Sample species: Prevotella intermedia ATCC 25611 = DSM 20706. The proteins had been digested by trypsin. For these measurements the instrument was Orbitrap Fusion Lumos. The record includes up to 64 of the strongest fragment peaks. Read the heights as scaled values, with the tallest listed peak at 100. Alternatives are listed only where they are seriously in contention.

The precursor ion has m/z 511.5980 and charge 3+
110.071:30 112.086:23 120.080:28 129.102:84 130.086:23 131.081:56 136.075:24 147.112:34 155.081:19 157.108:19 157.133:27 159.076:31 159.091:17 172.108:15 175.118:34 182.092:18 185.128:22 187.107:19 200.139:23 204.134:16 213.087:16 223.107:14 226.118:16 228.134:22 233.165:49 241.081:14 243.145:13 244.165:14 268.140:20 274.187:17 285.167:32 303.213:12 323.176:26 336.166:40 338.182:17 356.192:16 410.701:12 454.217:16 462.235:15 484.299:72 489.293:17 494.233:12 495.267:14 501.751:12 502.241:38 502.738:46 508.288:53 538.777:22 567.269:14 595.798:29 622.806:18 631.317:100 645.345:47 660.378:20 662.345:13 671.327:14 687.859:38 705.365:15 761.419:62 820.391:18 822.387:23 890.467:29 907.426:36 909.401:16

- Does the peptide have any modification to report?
  Nope.

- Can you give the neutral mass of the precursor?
  1531.772 Da. Working: subtract the proton mass 1.00728 from the m/z, then multiply by 3.

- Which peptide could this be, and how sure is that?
  SAIANWETKNDRK
Probability: 0.99

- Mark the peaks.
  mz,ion
112.086,imm R-NH3
129.102,y1-H2O
130.086,y1-NH3
131.081,a2
147.112,y1
159.076,b2
159.091,imm W
244.165,a3
303.213,y2
538.777,y8²⁺
595.798,y9²⁺
622.806,y10-NH3²⁺
631.317,y10²⁺
660.378,y5
687.859,y11²⁺
761.419,y6
890.467,y7
Probable second peptide in the scan: ISDTDWRK [z=2] - y3 489.293, y5 705.365, y6 820.391, y7 907.426